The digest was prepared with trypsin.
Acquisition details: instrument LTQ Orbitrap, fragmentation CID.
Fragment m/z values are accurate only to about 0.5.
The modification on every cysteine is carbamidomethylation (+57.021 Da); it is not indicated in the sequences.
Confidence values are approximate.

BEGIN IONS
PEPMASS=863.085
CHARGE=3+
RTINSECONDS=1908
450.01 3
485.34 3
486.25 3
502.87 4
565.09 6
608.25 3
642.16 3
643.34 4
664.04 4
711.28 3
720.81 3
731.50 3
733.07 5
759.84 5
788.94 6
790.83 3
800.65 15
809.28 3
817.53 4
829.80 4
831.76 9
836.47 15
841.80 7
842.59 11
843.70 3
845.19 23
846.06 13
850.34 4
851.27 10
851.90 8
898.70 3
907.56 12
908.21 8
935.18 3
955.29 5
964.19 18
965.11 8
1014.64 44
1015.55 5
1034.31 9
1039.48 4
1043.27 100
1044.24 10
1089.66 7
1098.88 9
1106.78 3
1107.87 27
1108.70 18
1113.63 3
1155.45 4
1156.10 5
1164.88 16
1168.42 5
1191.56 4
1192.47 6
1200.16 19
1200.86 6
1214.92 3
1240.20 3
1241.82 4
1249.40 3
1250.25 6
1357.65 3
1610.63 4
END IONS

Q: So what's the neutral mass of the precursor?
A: Neutral mass: 2586.233 Da; formula: (m/z − 1.00728) × 3.

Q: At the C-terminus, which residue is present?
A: That is lysine (K).

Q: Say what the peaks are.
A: 731.50 y8+, 845.19 y9+ +N, 664.04 y13++, 850.34 y16++ +EML, 907.56 y17++ +N, 964.19 y18++ +I, 1014.64 y19++ +T, 1043.27 y20++ +G, 1107.87 y21++ +E, 1164.88 y22++ +N, 1200.16 y23++ +A, 800.65 y23+++, 1034.31 y20-H2O++, 486.25 b5-NH3+, 1357.65 b13-NH3+, 1098.88 y21-H2O++ or y21-NH3++, 846.06 y9+ isotope

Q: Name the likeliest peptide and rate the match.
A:
1. TSANEGTINEMLIACHNNAAASAVK [very high, 99%]

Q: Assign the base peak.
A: The m/z 1043.27 peak is y20++, meaning the last 20 residues (GTINEMLIACHNNAAASAVK), charge 2+.

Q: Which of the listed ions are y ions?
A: y8, y9, y13, y16, y17, y18, y19, y20, y21, y22 and y23.

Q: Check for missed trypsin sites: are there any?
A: It has none.

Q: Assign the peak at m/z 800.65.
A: m/z 800.65 corresponds to y23+++, i.e. the last 23 residues (ANEGTINEMLIACHNNAAASAVK), charge 3+.